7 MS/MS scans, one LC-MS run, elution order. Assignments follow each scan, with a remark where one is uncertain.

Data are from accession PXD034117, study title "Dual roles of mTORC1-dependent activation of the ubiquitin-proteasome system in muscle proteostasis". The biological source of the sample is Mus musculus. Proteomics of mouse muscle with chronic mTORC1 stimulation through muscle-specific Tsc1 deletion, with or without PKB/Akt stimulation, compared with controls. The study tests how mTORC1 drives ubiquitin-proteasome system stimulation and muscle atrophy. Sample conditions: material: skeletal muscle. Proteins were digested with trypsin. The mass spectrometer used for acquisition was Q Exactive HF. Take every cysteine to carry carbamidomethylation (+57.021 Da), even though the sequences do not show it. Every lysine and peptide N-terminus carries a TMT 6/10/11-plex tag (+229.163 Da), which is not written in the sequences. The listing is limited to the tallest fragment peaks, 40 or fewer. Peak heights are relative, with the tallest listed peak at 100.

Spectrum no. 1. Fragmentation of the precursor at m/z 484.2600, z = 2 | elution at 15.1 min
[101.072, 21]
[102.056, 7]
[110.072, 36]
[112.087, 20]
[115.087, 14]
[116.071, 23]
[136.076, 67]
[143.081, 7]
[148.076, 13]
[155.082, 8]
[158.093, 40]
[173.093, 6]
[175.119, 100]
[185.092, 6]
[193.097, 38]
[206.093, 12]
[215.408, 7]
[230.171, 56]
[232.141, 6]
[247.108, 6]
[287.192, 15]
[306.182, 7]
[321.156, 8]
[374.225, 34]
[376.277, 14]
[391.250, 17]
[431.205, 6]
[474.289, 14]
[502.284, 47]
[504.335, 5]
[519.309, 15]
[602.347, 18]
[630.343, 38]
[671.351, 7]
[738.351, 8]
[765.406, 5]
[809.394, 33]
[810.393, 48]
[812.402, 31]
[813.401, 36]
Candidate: unidentified
Precursor neutral mass: 966.505 Da

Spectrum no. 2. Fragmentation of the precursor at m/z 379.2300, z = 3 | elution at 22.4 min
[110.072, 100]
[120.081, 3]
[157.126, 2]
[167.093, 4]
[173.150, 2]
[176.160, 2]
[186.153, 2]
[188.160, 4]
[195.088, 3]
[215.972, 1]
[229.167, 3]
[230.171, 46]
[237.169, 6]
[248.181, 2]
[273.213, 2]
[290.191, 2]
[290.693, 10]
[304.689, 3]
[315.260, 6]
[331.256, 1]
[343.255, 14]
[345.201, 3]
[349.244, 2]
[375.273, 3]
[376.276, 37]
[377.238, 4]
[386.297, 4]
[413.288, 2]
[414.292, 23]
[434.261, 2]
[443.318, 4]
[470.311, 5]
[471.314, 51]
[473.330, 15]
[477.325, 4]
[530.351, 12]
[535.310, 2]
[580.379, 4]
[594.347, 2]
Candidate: unassigned
Precursor neutral mass: 1134.668 Da

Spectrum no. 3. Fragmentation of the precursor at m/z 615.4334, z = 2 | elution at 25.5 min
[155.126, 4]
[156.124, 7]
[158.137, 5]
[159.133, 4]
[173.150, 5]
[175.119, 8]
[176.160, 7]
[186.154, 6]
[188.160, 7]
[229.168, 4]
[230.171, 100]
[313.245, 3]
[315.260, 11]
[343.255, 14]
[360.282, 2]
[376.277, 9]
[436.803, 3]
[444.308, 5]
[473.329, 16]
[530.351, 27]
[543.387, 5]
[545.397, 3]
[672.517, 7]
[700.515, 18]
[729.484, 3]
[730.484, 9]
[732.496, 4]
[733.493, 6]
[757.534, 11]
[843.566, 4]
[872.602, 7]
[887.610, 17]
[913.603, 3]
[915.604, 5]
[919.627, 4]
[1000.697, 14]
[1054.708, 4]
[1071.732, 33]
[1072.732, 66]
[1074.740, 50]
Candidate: no confident match
Precursor neutral mass: 1228.852 Da

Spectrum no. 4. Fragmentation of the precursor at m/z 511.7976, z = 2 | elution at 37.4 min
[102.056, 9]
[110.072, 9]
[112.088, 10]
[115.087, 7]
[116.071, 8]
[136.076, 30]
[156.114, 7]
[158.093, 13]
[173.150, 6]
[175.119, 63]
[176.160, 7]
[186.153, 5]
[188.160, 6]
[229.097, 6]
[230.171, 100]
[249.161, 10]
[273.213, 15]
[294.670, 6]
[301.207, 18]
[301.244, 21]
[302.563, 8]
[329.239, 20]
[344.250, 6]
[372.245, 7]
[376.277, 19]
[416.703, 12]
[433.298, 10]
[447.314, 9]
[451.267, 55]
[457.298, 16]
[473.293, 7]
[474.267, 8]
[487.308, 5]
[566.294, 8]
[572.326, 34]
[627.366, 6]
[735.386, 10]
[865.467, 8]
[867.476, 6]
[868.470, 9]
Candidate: unknown
Precursor neutral mass: 1021.581 Da

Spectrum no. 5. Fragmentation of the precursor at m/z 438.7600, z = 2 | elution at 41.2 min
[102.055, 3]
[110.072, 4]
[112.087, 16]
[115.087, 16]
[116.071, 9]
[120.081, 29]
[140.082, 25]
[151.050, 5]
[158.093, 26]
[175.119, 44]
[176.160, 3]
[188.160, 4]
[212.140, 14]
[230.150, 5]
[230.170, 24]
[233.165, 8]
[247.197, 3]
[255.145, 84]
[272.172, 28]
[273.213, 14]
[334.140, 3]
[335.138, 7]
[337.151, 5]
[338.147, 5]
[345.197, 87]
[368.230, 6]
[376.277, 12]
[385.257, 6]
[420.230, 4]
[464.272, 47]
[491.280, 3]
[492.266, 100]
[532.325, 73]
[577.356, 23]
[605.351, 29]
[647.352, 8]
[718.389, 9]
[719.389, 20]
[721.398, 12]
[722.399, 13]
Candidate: unidentified
Precursor neutral mass: 875.505 Da

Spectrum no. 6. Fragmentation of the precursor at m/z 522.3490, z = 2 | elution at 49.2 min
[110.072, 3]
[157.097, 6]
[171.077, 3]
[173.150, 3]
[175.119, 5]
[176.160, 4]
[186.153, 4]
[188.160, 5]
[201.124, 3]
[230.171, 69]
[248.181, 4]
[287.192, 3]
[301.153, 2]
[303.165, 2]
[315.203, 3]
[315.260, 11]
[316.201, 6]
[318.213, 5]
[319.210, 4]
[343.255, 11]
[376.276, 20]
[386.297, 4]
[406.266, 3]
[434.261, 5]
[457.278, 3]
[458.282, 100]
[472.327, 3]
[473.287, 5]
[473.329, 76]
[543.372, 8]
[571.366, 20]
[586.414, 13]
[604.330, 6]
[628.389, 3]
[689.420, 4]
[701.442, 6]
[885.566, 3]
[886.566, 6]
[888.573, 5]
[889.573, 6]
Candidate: none found
Precursor neutral mass: 1042.683 Da

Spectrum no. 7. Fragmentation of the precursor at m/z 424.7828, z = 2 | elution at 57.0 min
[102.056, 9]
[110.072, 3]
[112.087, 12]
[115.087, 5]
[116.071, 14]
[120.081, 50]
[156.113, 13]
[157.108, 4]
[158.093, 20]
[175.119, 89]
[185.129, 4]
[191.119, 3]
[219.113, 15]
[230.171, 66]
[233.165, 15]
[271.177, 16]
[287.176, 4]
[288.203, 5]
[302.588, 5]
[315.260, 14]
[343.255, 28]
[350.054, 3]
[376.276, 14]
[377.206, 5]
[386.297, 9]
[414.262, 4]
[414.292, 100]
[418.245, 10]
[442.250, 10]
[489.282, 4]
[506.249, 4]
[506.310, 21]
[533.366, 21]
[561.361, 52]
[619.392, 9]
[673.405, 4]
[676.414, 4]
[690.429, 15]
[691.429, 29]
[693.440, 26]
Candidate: unassigned
Precursor neutral mass: 847.551 Da